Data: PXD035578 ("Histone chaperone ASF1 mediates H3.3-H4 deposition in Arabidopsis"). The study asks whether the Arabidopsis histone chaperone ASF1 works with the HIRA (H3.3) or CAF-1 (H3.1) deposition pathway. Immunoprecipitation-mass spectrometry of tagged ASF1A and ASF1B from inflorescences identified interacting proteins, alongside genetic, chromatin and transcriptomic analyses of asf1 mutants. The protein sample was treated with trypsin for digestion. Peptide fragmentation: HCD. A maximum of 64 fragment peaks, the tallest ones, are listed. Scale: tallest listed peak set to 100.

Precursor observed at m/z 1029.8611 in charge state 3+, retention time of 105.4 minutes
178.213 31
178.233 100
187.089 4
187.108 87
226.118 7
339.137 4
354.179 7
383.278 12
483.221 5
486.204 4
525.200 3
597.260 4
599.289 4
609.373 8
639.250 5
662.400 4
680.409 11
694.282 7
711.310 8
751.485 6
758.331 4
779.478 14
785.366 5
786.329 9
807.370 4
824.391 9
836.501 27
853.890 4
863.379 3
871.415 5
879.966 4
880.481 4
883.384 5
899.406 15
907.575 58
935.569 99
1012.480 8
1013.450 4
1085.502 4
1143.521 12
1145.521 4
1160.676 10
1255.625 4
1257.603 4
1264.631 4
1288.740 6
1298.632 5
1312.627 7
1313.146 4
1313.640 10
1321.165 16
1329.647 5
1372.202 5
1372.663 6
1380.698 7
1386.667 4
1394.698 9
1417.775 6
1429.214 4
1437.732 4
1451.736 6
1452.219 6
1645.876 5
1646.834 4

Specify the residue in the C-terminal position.
A, that is, alanine.

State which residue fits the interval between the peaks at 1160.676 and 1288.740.
The spacing of 128.064 matches glutamine (Q), whose residue mass is 128.059.

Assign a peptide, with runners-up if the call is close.
1. RIIPEAVGVPQQENNIMINGESHNFLPA (99%)

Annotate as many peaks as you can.
187.11 y2, 226.12 int PQ, 354.18 int PQQ, 383.28 b3, 483.22 int PQQE, 597.26 int PQQEN, 609.37 b5, 662.40 b6-H2O, 680.41 b6, 711.31 int PQQENN, 751.49 a7, 779.48 b7, 836.50 b8, 907.58 a9, 935.57 b9, 1085.50 y10, 1160.68 b11, 1255.63 b23-NH3++, 1288.74 b12, 1321.17 b24++, 1394.70 b25++, 1417.78 b13, 1645.88 b15

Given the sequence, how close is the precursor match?
Computed m/z 1029.8609, giving +0.2 ppm error.

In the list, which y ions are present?
y2 and y10.

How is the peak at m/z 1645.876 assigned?
m/z 1645.876 corresponds to b15, i.e. the first 15 residues (RIIPEAVGVPQQENN), charge 1+.

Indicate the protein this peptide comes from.
Protein HIRA (HIRA, Q9LXN4), residues 486 to 513; the same sequence is also encoded elsewhere (other genes: 1).